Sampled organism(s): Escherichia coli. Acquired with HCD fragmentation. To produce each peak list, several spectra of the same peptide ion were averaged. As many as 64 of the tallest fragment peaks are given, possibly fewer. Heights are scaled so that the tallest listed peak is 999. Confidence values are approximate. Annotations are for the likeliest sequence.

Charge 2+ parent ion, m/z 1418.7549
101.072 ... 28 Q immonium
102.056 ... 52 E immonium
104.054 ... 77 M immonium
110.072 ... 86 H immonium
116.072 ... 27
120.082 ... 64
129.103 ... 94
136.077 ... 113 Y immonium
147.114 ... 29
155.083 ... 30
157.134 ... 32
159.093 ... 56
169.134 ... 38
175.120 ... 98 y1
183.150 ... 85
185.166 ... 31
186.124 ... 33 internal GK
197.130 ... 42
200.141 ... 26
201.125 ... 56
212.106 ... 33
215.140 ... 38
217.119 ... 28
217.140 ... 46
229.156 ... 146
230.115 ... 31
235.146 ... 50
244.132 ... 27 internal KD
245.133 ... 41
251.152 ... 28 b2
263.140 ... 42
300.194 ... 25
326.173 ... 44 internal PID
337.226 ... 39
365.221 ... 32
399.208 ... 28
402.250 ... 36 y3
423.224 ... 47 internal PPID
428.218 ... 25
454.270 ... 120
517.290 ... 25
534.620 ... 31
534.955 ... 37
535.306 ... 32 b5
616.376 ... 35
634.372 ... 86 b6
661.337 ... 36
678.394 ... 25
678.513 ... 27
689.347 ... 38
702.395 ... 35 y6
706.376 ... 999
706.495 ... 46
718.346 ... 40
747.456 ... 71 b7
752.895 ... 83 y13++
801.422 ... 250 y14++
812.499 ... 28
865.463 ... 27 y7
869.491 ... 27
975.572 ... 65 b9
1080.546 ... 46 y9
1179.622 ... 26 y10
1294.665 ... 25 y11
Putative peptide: LHNGLVIVEM(ox)LPPIDVSQYGKDQVR
Probability correct: 99%
Formula: C126H206N34O38S
Intensity explained: 34%
Bond coverage: 14 of 24
Organism: Escherichia coli
Residues whose order the peaks leave open: L1-H2, N3-L5, V8-E9, M10-L11, P13-I14, S17-Q18, G20-D22, Q23-V24